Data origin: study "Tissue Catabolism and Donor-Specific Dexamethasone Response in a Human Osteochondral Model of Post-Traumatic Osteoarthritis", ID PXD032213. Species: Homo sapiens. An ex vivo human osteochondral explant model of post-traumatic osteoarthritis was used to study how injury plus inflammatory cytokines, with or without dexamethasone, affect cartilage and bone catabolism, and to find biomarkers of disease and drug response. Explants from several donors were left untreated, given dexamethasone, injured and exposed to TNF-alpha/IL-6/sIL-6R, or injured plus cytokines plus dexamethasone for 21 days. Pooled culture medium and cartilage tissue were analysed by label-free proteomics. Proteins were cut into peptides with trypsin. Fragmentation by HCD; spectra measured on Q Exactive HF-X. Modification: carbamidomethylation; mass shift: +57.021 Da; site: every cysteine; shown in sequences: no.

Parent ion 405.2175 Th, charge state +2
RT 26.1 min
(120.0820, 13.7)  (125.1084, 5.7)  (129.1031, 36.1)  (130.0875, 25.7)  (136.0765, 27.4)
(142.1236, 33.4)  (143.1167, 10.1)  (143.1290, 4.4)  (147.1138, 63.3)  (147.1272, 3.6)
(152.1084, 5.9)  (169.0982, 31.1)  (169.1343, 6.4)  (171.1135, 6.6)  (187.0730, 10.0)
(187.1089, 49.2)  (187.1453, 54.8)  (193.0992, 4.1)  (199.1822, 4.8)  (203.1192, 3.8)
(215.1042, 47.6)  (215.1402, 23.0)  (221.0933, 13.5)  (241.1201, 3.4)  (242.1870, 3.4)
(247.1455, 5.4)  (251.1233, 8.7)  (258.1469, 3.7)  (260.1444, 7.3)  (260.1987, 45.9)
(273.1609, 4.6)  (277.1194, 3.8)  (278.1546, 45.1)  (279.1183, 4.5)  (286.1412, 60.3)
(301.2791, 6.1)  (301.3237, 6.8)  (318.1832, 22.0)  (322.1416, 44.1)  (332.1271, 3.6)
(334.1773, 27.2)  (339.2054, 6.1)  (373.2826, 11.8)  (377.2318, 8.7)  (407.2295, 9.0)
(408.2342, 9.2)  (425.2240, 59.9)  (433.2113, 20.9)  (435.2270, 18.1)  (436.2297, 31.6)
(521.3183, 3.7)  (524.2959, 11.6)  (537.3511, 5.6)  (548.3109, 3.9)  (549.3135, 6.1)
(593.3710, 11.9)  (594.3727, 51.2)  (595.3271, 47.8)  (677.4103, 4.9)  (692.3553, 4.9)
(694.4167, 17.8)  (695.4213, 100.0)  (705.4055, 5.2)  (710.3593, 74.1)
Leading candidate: VDAVFMK
Probability correct: 0.99
Close rivals: n/a
Elemental formula: C37H60N8O10S | Theoretical neutral mass: 808.4153 Da | Precursor mass error: +6.3 ppm | Explained intensity: 45% | Protein match: Interstitial collagenase (MMP1, P03956) | Location: 426-432 | Organism: Homo sapiens | Stretches of unproven order: none
Matched peaks:
m/z 120.0820: imm F
m/z 129.1031: y1-18
m/z 130.0875: y1-17
m/z 147.1138: y1
m/z 187.1089: a2
m/z 215.1042: b2
m/z 258.1469: a3
m/z 260.1444: y2-18
m/z 278.1546: y2
m/z 286.1412: b3
m/z 318.1832: int. AVF
m/z 425.2240: y3
m/z 433.2113: int. DAVF
m/z 524.2959: y4
m/z 595.3271: y5
m/z 710.3593: y6